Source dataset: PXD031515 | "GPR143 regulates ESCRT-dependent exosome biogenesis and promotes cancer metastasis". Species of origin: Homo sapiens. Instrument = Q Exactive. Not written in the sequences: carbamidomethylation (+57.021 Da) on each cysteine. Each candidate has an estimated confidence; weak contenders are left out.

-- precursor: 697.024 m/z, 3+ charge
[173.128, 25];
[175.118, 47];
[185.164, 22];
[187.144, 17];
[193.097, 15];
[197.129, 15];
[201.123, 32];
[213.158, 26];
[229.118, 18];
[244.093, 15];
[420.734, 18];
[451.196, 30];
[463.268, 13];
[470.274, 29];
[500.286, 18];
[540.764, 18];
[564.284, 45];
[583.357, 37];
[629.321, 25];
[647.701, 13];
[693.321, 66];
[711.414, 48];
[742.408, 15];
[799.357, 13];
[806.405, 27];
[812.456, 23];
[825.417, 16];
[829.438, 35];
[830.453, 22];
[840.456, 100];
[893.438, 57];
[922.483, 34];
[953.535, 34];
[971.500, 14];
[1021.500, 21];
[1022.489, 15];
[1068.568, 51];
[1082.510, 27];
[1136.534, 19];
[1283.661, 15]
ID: LRAEIQELDQSLELM[Oxidation]ER
Chance of being right: 99%
Competing matches: nothing close
Modifications: oxidation on M15 | Chemical formula: C87H149N25O32S | Backbone bonds with an ion: 12 of 16 | Source protein: HAUS augmin-like complex subunit 5 (HAUS5, O94927) | Position in protein: 87-103 | Organism: Homo sapiens | Residues whose order the peaks leave open: L1-E4, M15-E16
What each peak is:
173.128 → internal SL-CO
175.118 → y1
201.123 → internal SL
229.118 → internal LD
244.093 → internal DQ
420.734 → b7++
451.196 → y3
470.274 → b4
500.286 → y4-CH4SO
564.284 → y4
583.357 → b5
629.321 → y5-CH4SO
693.321 → y5
711.414 → b6
742.408 → y6-CH4SO
806.405 → y6
812.456 → a7
829.438 → y7-CH4SO
830.453 → y7-CH4SO iso1
840.456 → b7
893.438 → y7
953.535 → b8
1021.500 → y8
1022.489 → y8 iso1
1068.568 → b9
1136.534 → y9
1283.661 → b11